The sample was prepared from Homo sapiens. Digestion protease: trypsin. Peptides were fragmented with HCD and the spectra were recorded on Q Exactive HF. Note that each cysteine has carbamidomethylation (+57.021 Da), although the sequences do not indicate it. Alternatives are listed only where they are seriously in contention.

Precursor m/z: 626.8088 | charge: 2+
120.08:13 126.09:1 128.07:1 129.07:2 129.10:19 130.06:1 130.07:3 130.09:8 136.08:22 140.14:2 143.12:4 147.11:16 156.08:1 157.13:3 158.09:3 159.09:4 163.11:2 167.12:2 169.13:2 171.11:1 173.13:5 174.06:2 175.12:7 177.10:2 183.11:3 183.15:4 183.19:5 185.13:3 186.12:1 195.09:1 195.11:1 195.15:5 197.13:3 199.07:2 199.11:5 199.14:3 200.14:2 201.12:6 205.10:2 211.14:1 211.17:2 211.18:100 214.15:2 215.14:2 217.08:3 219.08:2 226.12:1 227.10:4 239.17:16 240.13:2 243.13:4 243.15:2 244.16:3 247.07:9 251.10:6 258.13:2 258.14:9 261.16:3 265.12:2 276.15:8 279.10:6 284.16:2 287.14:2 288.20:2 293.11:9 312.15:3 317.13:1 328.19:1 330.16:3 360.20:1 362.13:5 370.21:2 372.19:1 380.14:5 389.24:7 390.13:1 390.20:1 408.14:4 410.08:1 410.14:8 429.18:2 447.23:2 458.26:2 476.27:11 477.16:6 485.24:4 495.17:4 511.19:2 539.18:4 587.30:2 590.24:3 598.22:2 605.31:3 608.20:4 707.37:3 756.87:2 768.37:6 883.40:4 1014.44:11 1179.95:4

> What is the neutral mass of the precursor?
1251.603 Da, calculated as (m/z − 1.00728) × 2.

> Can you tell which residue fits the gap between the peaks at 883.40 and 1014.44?
Subtraction gives 131.04, which matches the residue mass of methionine (M) (131.04).

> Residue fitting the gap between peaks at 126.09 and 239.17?
The spacing of 113.08 matches leucine or isoleucine (L/I), whose residue mass is 113.08.

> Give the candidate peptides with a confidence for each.
(+26.02)-VIMDYESLEK (90%)

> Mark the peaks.
147.11 -> y1, 276.15 -> y2, 389.24 -> y3, 476.27 -> y4, 605.31 -> y5, 768.37 -> y6, 883.40 -> y7, 1014.44 -> y8, 126.09 -> b1, 239.17 -> b2, 370.21 -> b3, 485.24 -> b4, 129.10 -> y1-H2O, 130.09 -> y1-NH3, 258.14 -> y2-H2O, 458.26 -> y4-H2O, 587.30 -> y5-H2O, 211.18 -> a2, 173.13 -> int. SL-CO, 183.11 -> int. SL-H2O, 199.07 -> int. ES-H2O, 201.12 -> int. SL, 215.14 -> int. LE-CO, 217.08 -> int. ES, 219.08 -> int. MD-CO, 243.13 -> int. LE, 247.07 -> int. MD, 251.10 -> int. DY-CO, 265.12 -> int. YE-CO, 279.10 -> int. DY, 293.11 -> int. YE, 312.15 -> int. ESL-H2O, 330.16 -> int. ESL, 362.13 -> int. YES-H2O, 380.14 -> int. YES, 390.13 -> int. DYE-H2O, 408.14 -> int. DYE, 410.14 -> int. MDY, 495.17 -> int. DYES, 539.18 -> int. MDYE, 136.08 -> imm(Y)

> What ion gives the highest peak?
At m/z 211.18: a2, corresponding to the first 2 residues (VI), charge 1+, minus CO.